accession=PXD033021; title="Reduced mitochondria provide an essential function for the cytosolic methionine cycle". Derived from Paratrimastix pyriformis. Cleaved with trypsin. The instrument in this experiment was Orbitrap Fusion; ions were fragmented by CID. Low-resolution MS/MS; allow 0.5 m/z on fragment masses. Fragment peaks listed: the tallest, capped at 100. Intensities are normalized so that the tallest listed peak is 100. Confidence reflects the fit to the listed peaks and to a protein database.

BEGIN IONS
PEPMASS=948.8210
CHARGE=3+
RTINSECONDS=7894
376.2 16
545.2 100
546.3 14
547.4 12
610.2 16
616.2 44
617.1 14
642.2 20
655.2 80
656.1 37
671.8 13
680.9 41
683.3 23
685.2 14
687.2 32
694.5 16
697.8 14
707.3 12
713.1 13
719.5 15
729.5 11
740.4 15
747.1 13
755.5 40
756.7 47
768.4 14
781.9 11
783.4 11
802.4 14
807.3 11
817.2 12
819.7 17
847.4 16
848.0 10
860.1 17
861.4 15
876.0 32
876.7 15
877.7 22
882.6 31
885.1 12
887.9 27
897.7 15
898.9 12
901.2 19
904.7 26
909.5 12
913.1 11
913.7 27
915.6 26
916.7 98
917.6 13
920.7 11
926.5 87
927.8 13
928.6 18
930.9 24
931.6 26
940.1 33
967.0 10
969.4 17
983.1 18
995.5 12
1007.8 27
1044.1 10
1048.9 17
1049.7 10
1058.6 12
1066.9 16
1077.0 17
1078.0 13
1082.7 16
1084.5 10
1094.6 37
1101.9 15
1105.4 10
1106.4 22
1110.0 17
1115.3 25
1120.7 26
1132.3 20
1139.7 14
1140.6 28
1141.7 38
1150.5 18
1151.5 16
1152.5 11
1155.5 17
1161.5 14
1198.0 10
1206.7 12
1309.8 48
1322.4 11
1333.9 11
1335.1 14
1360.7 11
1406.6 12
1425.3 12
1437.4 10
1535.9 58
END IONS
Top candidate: [TMT6plex]-LGALVGWPAGPSAEPGADGGPAAAPGSER - 99%
Modified residues: a TMT 6/10/11-plex tag on the N-terminus
Precursor error: +0.2 ppm
Bonds covered: 14 of 28
Species: Paratrimastix pyriformis
Residues the ladder does not order: L1-G6, P8-A9, P11-S12, A13-E14, P15-G16, P21-A22, P25-R29
Peak identities:
  545.2 y5
  616.2 y6
  687.2 y7
  969.4 y11
  1084.5 y12
  1155.5 y13
  655.2 y15(2+)
  755.5 y17(2+)
  847.4 y19(2+)
  876.0 y20(2+)
  740.4 b6
  926.5 b7
  1094.6 b9
  768.4 b14(2+)
  967.0 b19(2+)
  995.5 b20(2+)
  1115.3 b23(2+)
  1150.5 b24(2+)
  1141.7 b24-H2O(2+)
  1044.1 b21(2+) or y23-H2O(2+)
  546.3 y5+i
  617.1 y6+i